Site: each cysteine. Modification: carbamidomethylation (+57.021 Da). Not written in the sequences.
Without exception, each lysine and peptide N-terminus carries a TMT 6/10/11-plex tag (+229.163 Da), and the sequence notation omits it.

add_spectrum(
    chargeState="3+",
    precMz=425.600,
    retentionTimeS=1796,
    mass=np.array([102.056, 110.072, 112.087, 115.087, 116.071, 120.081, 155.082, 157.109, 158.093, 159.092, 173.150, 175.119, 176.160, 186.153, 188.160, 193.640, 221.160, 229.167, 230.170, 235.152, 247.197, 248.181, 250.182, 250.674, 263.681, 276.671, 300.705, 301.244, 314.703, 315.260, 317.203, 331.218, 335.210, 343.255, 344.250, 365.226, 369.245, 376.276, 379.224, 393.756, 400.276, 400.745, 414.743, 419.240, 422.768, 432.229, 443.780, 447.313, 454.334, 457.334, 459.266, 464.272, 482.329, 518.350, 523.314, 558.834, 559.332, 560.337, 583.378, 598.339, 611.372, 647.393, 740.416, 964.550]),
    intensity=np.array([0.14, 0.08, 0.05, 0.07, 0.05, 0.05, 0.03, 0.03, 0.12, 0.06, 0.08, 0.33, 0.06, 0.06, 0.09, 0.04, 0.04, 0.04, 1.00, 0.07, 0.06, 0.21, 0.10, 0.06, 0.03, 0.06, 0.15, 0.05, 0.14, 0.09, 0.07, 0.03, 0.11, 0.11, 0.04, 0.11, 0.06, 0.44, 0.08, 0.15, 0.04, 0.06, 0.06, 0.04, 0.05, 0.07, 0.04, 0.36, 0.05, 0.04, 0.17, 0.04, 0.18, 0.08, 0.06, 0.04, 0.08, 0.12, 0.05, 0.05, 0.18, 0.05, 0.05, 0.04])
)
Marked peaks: y1 (376.276) | y2 (447.313) | y3 (518.350) | y4 (647.393) | b1 (343.255) | b2^2 (250.182) | b3^2 (314.703) | b4^2 (379.224) | b5^2 (414.743) | b2-NH3 (482.329) | b3-NH3 (611.372) | b4-NH3 (740.416) | a1 (315.260) | Imm-E (102.056) | Imm-R-NH3 (112.087) | whole tag (230.170)
Call: LREEAAK 0.98
Calculated monoisotopic mass: 1273.7760 Da
Explained intensity: 47%
Bonds covered: 6 of 6
Observed mass: 1273.778 Da

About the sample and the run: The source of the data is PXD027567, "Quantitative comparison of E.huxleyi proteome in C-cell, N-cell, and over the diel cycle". The sample analysed here came from Emiliania huxleyi. Cells sonicated in SDS buffer, FASP/on-filter tryptic digest, TMT labelling, C18 desalting; nanoLC (EASY-nLC 1000, C18, 4 h gradient) on Q Exactive HF. The peptides come from proteins digested with trypsin. Fragment spectra were generated by HCD and measured on Q Exactive HF.